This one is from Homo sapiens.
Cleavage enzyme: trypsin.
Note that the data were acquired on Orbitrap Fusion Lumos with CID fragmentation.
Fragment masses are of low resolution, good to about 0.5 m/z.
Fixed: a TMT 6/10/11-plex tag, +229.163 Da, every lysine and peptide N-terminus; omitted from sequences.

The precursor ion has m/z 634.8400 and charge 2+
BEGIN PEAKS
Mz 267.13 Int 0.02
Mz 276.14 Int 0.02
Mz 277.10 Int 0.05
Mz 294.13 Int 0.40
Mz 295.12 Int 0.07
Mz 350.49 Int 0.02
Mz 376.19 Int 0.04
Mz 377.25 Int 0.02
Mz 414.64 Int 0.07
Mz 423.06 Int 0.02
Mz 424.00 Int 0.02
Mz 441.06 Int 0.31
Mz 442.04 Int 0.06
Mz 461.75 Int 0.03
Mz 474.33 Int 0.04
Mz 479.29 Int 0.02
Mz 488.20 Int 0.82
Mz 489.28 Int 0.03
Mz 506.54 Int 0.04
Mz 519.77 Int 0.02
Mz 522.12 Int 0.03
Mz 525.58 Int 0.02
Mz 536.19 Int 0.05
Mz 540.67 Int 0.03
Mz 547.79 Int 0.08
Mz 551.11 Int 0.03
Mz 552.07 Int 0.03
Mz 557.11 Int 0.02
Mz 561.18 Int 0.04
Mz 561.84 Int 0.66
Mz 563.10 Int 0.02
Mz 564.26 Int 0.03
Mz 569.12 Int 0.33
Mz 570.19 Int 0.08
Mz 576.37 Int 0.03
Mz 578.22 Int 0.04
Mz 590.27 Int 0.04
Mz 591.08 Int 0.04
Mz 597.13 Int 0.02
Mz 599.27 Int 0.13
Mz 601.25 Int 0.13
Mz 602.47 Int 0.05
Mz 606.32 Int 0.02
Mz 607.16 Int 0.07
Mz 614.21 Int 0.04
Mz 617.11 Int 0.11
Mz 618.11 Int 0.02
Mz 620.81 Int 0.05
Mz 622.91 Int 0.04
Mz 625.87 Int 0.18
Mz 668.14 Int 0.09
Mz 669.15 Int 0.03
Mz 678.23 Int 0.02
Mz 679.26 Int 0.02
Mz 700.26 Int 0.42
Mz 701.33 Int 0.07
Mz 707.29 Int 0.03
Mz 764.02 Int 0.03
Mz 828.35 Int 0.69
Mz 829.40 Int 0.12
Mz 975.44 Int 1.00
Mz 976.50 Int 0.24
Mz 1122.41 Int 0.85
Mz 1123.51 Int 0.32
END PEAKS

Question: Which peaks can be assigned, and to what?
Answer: y2 294.13, y3 441.06, y4 569.12, y5 668.14, b2 488.20, b3 601.25, b4 700.26, b5 828.35, b6 975.44, b7 1122.41, y3-18 423.06, y4-18 551.11, y4-17 552.07, p-18^2+ 625.87, y3 13C 442.04, b2 13C 489.28, y4 13C 570.19, y5 13C 669.15, b4 13C 701.33, b5 13C 829.40, b6 13C 976.50, b7 13C 1123.51

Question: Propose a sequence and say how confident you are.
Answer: EEIVQFFQ
Confidence: 99%
Alternative assignments: n/a

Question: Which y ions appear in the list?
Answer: y2, y3, y4 and y5.

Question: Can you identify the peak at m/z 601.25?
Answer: The peak at m/z 601.25 is b3: the first 3 residues (EEI), charge 1+.

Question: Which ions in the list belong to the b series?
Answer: b2, b3, b4, b5, b6 and b7.